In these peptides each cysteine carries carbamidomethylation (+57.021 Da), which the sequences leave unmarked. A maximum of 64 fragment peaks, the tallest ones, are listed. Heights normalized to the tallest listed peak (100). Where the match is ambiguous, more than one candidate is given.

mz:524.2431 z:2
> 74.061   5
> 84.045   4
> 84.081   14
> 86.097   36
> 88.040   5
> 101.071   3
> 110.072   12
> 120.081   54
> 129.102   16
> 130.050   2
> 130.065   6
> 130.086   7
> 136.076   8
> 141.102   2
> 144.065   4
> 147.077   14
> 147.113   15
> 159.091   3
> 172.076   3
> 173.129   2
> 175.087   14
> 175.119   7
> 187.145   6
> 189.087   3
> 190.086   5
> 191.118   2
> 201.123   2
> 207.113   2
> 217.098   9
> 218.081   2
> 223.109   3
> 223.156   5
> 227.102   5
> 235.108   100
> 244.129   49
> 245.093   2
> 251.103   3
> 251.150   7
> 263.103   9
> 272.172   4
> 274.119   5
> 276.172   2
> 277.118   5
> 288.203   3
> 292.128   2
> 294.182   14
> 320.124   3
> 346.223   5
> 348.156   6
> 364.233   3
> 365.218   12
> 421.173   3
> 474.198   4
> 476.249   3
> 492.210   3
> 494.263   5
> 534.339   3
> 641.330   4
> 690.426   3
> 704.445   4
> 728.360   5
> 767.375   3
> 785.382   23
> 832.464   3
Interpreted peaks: 235.108 a2+ | 120.081 imm. F | 785.382 y7+ | 129.102 y1-H2O+ | 147.113 y1+ | 294.182 y2+ | 84.081 imm. K-NH3 | 365.218 y3+ | 263.103 b2+ | 130.086 y1-NH3+ | 348.156 int(FEA) | 88.040 a1+ | 728.360 y6+ | 277.118 int(FE) | 494.263 y4+ | 84.045 imm. E-H2O | 641.330 y5+ | 767.375 y7-H2O+ | 320.124 b3+ | 476.249 y4-H2O+ | 421.173 int(GSFE) | 245.093 b2-H2O+ | 292.128 a3+ | 276.172 y2-H2O+
Leading candidate: DFGSFEAFK [99%]
Mass error: +0.7 ppm; Explained intensity: 55%; Cleavages seen: 7 of 8; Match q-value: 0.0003; From protein: Superoxide dismutase (M513_09570, A0A085NLF3); Position in protein: 126-134; Order not fixed by the main ion series: D1-F2

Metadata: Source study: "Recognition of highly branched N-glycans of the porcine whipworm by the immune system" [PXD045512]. The sample under study is from Trichuris suis. Digestion of the proteins employed trypsin. Instrument | Q Exactive.